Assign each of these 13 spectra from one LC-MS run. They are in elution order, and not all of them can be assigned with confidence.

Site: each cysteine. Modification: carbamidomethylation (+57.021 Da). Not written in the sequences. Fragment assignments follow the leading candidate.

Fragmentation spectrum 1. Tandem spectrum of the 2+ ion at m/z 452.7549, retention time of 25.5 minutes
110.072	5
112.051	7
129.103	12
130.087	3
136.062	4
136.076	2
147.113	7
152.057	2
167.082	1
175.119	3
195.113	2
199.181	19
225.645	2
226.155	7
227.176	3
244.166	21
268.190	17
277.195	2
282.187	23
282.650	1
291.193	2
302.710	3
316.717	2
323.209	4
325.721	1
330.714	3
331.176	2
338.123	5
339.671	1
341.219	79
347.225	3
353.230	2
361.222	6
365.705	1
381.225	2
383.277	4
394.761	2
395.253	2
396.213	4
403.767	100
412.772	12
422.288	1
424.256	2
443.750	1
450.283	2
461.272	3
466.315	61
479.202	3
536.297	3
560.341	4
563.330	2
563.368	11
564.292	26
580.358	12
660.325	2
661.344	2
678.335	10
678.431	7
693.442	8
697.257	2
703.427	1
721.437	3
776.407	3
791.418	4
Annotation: 129.10 = y1-18, 130.09 = y1-17, 147.11 = y1, 195.11 = PP internal, 199.18 = a2, 226.16 = y2-18, 227.18 = b2, 244.17 = y2, 282.19 = b5-98^2+, 282.65 = b4^2+, 323.21 = y3-18, 330.71 = b6-98^2+, 331.18 = b5^2+, 338.12 = RT(+79.97) internal, 339.67 = y5^2+, 341.22 = y3, 347.23 = y6-98^2+, 383.28 = b3, 396.21 = y6^2+, 403.77 = precursor-98^2+, 424.26 = y4-98, 443.75 = precursor-18^2+, 466.32 = b4-98, 536.30 = a4, 563.37 = b5-98, 564.29 = b4, 580.36 = y5-98, 660.33 = y5-18, 661.34 = b5, 678.34 = y5, 693.44 = y6-98, 791.42 = y6
Best match: IIRT(+79.97)PPK - 0.99
From protein: Microtubule-associated protein 2 (MAP2, P11137)

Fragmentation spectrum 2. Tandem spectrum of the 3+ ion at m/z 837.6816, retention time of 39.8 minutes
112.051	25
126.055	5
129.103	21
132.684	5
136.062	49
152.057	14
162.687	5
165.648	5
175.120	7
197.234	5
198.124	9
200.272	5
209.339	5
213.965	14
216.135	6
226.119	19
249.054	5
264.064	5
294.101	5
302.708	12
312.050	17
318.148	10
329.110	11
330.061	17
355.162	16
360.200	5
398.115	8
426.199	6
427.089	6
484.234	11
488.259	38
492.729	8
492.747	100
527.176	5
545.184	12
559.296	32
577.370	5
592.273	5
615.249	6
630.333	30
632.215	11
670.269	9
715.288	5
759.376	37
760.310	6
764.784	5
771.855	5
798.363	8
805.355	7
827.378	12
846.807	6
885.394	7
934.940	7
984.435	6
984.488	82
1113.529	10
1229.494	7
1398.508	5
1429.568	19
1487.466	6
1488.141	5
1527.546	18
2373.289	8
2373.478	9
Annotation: 175.12 = y1, 198.12 = PQ-28 internal, 216.14 = SK internal, 226.12 = PQ internal, 329.11 = b4-98, 355.16 = EPQ internal, 360.20 = y3, 426.20 = AEPQ internal, 427.09 = b4, 484.23 = y10-17^2+, 488.26 = y5, 492.75 = y10^2+, 527.18 = b10-17^2+, 545.18 = b6-98, 559.30 = y6, 615.25 = b12-98^2+, 630.33 = y7, 632.22 = b7-98, 670.27 = PDQEAE internal, 715.29 = b14-98^2+, 759.38 = y8, 760.31 = b8-98, 827.38 = y16^2+, 934.94 = y18^2+, 984.49 = y10, 1113.53 = y11, 1229.49 = b12-98, 1398.51 = b13, 1429.57 = b14-98, 1527.55 = b14
Best match: S(+79.97)GSDSESKPDQEAEPQEAAGAQGR - 0.50 / SGS(+79.97)DSESKPDQEAEPQEAAGAQGR - 0.35 / SGSDS(+79.97)ESKPDQEAEPQEAAGAQGR - 0.15
The fragments leave the site open.
From protein: Band 4.1-like protein 3 (EPB41L3, Q9Y2J2)

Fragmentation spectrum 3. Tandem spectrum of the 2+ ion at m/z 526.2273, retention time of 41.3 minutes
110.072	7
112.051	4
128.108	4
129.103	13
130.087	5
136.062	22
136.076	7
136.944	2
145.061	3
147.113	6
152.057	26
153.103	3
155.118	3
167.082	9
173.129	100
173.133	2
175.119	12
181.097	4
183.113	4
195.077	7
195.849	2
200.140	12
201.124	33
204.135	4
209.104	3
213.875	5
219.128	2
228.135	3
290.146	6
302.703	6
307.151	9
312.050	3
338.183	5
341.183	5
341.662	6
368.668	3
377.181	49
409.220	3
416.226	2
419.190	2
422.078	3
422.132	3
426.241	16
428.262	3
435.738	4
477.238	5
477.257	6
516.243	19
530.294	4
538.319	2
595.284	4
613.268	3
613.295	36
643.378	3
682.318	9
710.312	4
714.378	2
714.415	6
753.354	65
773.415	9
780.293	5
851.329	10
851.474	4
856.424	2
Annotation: 173.13 = a2, 175.12 = y1, 183.11 = b2-18, 201.12 = b2, 290.15 = y2, 307.15 = y5^2+, 341.18 = b4-98, 341.66 = y6-98^2+, 377.18 = y7-98^2+, 419.19 = y3, 477.24 = precursor-98^2+, 516.24 = y4, 595.28 = y5-18, 613.30 = y5, 682.32 = y6-98, 753.35 = y7-98, 780.29 = y6, 851.33 = y7
Best match: SIAS(+79.97)PPEDR - 0.99
From protein: Neuron navigator 1 (NAV1, Q8NEY1)

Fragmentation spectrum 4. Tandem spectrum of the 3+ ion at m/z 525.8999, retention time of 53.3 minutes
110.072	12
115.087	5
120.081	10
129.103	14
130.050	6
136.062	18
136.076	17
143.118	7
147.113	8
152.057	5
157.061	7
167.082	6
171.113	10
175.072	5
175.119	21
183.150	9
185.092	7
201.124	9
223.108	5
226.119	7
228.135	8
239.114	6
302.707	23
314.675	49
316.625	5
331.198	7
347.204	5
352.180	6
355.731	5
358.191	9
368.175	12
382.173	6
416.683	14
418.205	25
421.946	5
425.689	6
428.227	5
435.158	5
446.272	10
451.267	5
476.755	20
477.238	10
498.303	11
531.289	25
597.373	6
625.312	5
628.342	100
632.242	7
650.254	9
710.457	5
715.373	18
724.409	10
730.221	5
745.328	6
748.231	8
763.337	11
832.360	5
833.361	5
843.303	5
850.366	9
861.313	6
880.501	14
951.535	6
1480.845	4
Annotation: 110.07 = imm(H), 167.08 = b2-98, 175.12 = y1, 185.09 = PS internal, 201.12 = SL internal, 314.68 = y5^2+, 358.19 = y6^2+, 382.17 = b8-98^2+, 418.21 = y3, 425.69 = b9-98^2+, 531.29 = y4, 628.34 = y5, 650.25 = b7-98, 715.37 = y6, 730.22 = b7-18, 748.23 = b7, 763.34 = b8-98, 843.30 = b8-18, 850.37 = b9-98, 861.31 = b8
Best match: S(+79.97)PSHDGSLSPLQDR - 0.70 / SPS(+79.97)HDGSLSPLQDR - 0.25
The fragments leave the site open.
From protein: Protein phosphatase 1 regulatory subunit 14A (PPP1R14A, Q96A00)

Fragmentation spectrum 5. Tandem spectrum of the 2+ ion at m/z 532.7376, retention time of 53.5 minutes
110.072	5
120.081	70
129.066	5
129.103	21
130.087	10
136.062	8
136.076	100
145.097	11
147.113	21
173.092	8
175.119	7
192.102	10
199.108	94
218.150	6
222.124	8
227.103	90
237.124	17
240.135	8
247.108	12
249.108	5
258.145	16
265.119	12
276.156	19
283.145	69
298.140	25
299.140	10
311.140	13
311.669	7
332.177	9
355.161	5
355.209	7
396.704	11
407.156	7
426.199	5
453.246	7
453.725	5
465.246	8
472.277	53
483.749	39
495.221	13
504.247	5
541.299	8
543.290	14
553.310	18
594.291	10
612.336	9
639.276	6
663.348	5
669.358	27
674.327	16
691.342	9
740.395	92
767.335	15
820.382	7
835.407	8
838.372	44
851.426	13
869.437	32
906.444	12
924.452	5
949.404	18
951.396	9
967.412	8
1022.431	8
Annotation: 129.07 = AG internal, 129.10 = y1-18, 130.09 = y1-17, 147.11 = y1, 199.11 = a2, 227.10 = b2, 258.15 = y2-18, 276.16 = y2, 298.14 = b3, 311.14 = y5-18^2+, 355.16 = b4, 426.20 = b5, 472.28 = y4, 483.75 = precursor-98^2+, 495.22 = b6-98, 541.30 = y5-98, 612.34 = y6-98, 639.28 = y5, 669.36 = y7-98, 691.34 = b8-98, 740.40 = y8-98, 767.34 = y7, 820.38 = b9-98, 838.37 = y8, 869.44 = y9-98, 949.40 = y9-18, 967.41 = y9
Best match: PEAGAS(+79.97)PVEK - 0.99
From protein: Myristoylated alanine-rich C-kinase substrate (MARCKS, P29966)

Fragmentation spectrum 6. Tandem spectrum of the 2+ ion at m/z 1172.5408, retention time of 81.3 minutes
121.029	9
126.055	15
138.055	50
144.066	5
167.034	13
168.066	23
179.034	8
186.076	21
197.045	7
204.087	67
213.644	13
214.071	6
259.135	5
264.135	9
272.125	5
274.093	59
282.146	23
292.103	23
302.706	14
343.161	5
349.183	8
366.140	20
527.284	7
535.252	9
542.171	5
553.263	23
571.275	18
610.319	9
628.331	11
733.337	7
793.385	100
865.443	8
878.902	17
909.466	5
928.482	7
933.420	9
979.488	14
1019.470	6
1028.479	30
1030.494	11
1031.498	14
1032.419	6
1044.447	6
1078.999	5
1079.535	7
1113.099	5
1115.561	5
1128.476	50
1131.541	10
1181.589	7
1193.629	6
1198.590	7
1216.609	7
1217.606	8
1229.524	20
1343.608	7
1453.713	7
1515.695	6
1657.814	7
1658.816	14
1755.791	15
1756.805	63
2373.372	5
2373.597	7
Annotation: 264.14 = PPS-18 internal, 272.13 = b3-18, 282.15 = PPS internal, 343.16 = TPGS internal, 349.18 = y3, 527.28 = PGSTAI internal, 571.28 = b6-18, 793.39 = y7, 1019.47 = y20-17^2+, 1030.49 = y10-98, 1031.50 = y10-98 isotope, 1115.56 = b12, 1128.48 = y10, 1131.54 = y11-98, 1198.59 = b13-18, 1216.61 = b13, 1217.61 = b13 isotope, 1229.52 = y11, 1453.71 = b16-98, 1657.81 = y17-98, 1755.79 = y17
Best match: TSTPTTPGSTAITPGT(+79.97)PPSYSSR - 0.60

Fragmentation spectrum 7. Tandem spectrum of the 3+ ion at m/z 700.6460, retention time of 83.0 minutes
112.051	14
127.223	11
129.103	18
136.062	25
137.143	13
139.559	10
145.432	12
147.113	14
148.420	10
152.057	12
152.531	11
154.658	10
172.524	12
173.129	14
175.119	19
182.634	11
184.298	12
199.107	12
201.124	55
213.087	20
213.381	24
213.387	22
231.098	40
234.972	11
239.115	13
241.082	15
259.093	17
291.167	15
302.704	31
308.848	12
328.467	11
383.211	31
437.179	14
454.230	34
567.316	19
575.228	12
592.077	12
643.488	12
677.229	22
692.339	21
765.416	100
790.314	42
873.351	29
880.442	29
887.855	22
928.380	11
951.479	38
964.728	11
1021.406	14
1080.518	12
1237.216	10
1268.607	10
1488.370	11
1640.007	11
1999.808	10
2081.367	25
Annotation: 129.10 = y1-18, 147.11 = y1, 199.11 = PT internal, 213.09 = DP internal, 231.10 = TE internal, 239.12 = b2, 241.08 = EE-18 internal, 259.09 = EE internal, 291.17 = y3, 383.21 = y7^2+, 437.18 = b8-18^2+, 454.23 = y4, 567.32 = y5, 575.23 = b10^2+, 677.23 = b6, 692.34 = b7-98, 765.42 = y7, 790.31 = b7, 873.35 = b8-18, 880.44 = y8, 951.48 = y9, 1080.52 = y10
Best match: THS(+79.97)VN(+0.98)GITEEADPTIYSGK - 0.90
From protein: Cold shock domain-containing protein E1 (CSDE1, O75534)

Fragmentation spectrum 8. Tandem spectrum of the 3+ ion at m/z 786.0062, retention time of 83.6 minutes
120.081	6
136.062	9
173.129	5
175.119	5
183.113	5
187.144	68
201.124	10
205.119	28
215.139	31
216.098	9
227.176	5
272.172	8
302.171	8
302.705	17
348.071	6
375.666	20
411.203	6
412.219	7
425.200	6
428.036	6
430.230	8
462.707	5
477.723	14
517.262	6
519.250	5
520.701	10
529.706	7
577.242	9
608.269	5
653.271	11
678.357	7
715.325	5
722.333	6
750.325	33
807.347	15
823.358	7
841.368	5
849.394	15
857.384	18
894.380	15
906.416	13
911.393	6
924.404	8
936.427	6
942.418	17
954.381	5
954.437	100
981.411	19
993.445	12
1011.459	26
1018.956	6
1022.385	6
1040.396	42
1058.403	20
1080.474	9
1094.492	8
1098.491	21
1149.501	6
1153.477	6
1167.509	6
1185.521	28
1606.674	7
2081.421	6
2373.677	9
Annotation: 173.13 = LS-28 internal, 183.11 = LS-18 internal, 187.14 = a2, 201.12 = LS internal, 205.12 = y2, 215.14 = b2, 216.10 = SQ internal, 302.17 = b3, 412.22 = b4-18, 430.23 = b4, 477.72 = y9^2+, 517.26 = b5, 653.27 = PGHTME internal, 715.33 = b7-98, 857.38 = y8, 936.43 = y9-18, 954.44 = y9, 993.45 = y10-18, 1011.46 = y10, 1040.40 = b10-18, 1058.40 = b10, 1080.47 = y11-18, 1098.49 = y11, 1153.48 = b11-18, 1167.51 = y12-18, 1185.52 = y12
Best match: TLSQSS(+79.97)ESGTLSSGPPGHTMEVS - 0.55 / TLSQSSES(+79.97)GTLSSGPPGHTMEVS - 0.35
The fragments leave the site open.
From protein: Protein NDRG2 (NDRG2, Q9UN36)

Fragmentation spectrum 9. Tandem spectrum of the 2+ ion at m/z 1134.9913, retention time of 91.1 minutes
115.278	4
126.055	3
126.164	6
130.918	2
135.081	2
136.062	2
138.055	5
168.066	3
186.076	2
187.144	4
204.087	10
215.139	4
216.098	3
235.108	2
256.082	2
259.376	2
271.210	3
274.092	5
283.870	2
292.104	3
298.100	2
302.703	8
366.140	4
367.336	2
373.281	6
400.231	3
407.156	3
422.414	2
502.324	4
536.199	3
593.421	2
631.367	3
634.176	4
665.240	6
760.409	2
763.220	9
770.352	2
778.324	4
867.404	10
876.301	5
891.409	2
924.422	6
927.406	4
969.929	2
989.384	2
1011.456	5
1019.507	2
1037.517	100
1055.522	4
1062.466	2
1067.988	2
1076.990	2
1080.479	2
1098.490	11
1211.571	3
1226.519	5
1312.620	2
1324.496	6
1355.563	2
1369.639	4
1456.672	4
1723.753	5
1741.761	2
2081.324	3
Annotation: 187.14 = a2, 215.14 = b2, 770.35 = y7, 867.40 = y8, 924.42 = y9, 1011.46 = y10, 1080.48 = y11-18, 1098.49 = y11, 1211.57 = y12, 1312.62 = y13, 1369.64 = y14, 1456.67 = y15, 1741.76 = y18-98
Best match: TLSQSS(+79.97)ESGTLSSGPPGHTMEV - 0.40 / TLSQS(+79.97)SESGTLSSGPPGHTMEV - 0.35 / TLS(+79.97)QSSESGTLSSGPPGHTMEV - 0.25
The fragments leave the site open.
From protein: Protein NDRG2 (NDRG2, Q9UN36)

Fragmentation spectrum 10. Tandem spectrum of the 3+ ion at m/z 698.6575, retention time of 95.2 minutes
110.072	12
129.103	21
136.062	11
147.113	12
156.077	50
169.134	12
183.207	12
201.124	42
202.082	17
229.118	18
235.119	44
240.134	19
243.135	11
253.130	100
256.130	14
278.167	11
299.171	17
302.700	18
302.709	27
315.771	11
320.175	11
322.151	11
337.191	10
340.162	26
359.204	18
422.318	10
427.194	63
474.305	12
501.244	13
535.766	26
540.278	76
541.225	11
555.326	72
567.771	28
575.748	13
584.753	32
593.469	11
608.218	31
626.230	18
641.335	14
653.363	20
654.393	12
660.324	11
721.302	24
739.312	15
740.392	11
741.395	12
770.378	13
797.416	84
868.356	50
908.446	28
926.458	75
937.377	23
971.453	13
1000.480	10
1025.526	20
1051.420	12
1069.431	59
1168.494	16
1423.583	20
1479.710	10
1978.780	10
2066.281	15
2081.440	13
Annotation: 110.07 = imm(H), 156.08 = y1, 201.12 = SL internal, 202.08 = SN internal, 229.12 = VE internal, 235.12 = y2-18, 243.14 = LE internal, 253.13 = y2, 322.15 = y3-18, 340.16 = y3, 427.19 = y4, 535.77 = b11-98^2+, 540.28 = y5, 575.75 = b11-18^2+, 584.75 = b11^2+, 608.22 = b6-18, 626.23 = b6, 641.34 = b7-98, 653.36 = y6, 721.30 = b14^2+, 739.31 = b7, 740.39 = y7, 770.38 = b8-98, 797.42 = y8, 868.36 = b8, 908.45 = y9-18, 926.46 = y9, 937.38 = b9-18, 971.45 = b10-98, 1025.53 = y10, 1051.42 = b10-18, 1069.43 = b10, 1168.49 = b11, 1423.58 = b14-18
Best match: RSS(+79.97)AGSLESNVEGSIISSPH - 0.50 / RS(+79.97)SAGSLESNVEGSIISSPH - 0.45
The fragments leave the site open.
From protein: Isoform 3 of IQ motif and SEC7 domain-containing protein 1 (IQSEC1, Q6DN90-3)

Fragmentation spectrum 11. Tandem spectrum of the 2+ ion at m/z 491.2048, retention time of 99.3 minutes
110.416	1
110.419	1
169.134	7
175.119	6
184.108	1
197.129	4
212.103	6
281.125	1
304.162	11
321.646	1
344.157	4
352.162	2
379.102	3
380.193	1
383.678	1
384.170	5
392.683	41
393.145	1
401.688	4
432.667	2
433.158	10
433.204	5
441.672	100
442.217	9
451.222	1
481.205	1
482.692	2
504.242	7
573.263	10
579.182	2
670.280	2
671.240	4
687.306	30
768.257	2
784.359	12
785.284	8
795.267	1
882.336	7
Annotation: 169.13 = a2, 175.12 = y1, 184.11 = PN-28 internal, 197.13 = b2, 212.10 = PN internal, 304.16 = y2, 344.16 = y6-98^2+, 379.10 = PNS(+79.97) internal, 380.19 = b4-98, 392.68 = y7-98^2+, 393.15 = y6^2+, 432.67 = y7-18^2+, 433.16 = y7-17^2+, 433.20 = y3, 441.67 = y7^2+, 442.22 = precursor-98^2+, 482.69 = precursor-17^2+, 504.24 = y4, 573.26 = y5-98, 579.18 = PNS(+79.97)AE internal, 671.24 = y5, 687.31 = y6-98, 768.26 = y6-17, 784.36 = y7-98, 785.28 = y6, 882.34 = y7
Best match: VPNS(+79.97)AEER - 0.99
From protein: Alpha-S1-casein (CSN1S1, P02662)

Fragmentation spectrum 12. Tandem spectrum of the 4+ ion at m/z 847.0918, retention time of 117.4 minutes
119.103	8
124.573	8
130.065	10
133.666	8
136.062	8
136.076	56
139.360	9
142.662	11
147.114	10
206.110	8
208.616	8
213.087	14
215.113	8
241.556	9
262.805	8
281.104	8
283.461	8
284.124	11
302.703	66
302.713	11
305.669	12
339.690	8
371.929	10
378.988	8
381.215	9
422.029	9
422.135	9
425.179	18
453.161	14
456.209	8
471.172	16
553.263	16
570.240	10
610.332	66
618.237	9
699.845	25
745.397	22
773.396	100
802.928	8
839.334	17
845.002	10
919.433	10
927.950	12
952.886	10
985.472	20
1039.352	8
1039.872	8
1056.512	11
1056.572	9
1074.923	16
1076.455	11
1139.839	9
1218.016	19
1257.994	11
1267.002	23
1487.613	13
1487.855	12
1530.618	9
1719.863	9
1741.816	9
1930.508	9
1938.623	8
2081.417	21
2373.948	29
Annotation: 136.08 = imm(Y), 147.11 = y1, 284.12 = PDA internal, 305.67 = b5^2+, 381.22 = y3, 553.26 = y5, 610.33 = b5, 745.40 = a6, 773.40 = b6, 952.89 = y16^2+, 985.47 = b8, 1056.51 = b9, 1074.92 = y18^2+, 1257.99 = y22-98^2+
Best match: RPDIQYPDAT(+79.97)DEDITSHMES(+79.97)EELN(+0.98)GAYK - 0.65

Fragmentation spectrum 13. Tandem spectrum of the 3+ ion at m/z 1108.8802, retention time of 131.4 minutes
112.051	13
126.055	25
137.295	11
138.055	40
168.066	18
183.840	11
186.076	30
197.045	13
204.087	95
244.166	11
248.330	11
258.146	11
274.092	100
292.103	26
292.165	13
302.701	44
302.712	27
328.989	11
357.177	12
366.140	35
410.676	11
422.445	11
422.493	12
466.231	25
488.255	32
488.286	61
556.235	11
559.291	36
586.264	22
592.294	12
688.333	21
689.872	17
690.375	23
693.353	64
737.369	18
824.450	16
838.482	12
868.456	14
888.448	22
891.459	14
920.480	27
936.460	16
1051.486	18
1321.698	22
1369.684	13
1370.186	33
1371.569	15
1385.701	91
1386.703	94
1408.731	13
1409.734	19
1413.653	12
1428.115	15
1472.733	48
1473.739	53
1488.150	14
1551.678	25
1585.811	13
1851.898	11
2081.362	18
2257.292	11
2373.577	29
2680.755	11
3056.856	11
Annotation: 244.17 = y2, 292.17 = b2, 466.23 = PPGVD internal, 488.26 = y4, 488.29 = b4-98, 559.29 = y5, 586.26 = b4, 688.33 = y6, 689.87 = b13-98^2+, 690.38 = b13-98^2+ isotope, 693.35 = y13^2+, 824.45 = y8-64, 838.48 = b8-98, 888.45 = y8, 920.48 = b18-98^2+, 936.46 = b8, 1051.49 = b9, 1321.70 = y13-64, 1385.70 = y13, 1386.70 = y13 isotope, 1408.73 = y14-64, 1409.73 = y14-64 isotope, 1472.73 = y14, 1473.74 = y14 isotope, 1585.81 = y15
Best match: KYT(+79.97)LPPGVDPTQVSSSLSPEGTLTVEAPM(+15.99)PK as its M+2 isotope - 0.90
From protein: Heat shock protein beta-1 (HSPB1, P04792)

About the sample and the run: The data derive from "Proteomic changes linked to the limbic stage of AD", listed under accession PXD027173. The sample was taken from Homo sapiens. Experimental condition: material: brain tissue, hippocampal formation; clinical group: Alzheimer's disease (Braak stage III-IV); extract: Fe(III)-IMAC phosphopeptide enrichment. Digestion protease: trypsin. Fragmentation by HCD; spectra measured on Q Exactive HF.